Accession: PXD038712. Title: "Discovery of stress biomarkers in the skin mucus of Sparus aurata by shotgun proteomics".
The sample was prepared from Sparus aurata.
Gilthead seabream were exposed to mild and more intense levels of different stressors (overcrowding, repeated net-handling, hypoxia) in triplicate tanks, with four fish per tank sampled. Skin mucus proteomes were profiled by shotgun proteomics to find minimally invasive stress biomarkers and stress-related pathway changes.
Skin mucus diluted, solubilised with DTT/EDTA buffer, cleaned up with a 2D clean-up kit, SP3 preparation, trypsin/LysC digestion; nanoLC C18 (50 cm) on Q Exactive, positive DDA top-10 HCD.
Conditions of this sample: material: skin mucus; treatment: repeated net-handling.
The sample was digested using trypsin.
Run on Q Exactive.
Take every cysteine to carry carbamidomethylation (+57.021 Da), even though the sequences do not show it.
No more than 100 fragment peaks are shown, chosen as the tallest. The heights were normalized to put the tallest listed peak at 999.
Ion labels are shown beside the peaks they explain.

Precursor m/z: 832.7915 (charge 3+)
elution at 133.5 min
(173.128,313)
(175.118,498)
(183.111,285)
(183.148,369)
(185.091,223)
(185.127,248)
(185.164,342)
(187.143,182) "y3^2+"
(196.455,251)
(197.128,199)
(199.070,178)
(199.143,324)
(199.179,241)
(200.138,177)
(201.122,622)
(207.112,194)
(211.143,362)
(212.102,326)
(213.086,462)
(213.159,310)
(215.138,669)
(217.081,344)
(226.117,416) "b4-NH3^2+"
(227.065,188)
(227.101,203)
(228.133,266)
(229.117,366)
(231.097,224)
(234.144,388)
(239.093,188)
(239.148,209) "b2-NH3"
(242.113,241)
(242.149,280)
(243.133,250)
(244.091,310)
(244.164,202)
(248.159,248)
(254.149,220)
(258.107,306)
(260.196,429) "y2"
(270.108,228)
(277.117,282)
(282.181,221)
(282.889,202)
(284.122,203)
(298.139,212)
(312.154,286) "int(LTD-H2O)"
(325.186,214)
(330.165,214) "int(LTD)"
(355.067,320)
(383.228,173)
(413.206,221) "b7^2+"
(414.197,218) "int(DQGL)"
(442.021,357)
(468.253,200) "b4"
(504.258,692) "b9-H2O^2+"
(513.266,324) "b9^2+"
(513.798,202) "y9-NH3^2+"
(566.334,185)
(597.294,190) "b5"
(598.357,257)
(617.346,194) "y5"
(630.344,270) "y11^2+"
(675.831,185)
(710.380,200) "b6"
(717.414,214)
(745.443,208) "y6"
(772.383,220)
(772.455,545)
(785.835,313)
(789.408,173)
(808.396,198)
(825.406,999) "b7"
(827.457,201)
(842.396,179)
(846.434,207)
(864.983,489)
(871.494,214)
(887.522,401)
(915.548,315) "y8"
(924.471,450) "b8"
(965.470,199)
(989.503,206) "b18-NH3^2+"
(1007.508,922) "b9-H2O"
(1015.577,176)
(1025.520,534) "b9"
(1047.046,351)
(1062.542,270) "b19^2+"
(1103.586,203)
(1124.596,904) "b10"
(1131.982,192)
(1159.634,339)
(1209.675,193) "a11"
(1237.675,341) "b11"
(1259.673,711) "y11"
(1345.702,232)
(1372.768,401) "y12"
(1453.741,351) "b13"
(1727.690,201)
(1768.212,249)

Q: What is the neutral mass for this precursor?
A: With 1.00728 as the proton mass, (m/z − 1.00728) × 3 = 2495.353 Da.

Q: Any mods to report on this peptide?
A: No modifications to list.

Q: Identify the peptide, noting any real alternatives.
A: VRPDELDVTVLTDQGLKDELLK (99%)

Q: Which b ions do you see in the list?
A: b4, b5, b6, b7, b8, b9, b10, b11, b13 and b19.

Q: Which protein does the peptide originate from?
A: Thymopoietin a (tmpoa, A0A671V601), residues 90 to 111.

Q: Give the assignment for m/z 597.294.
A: The peak at m/z 597.294 comes from b5, that is, the first 5 residues (VRPDE), charge 1+.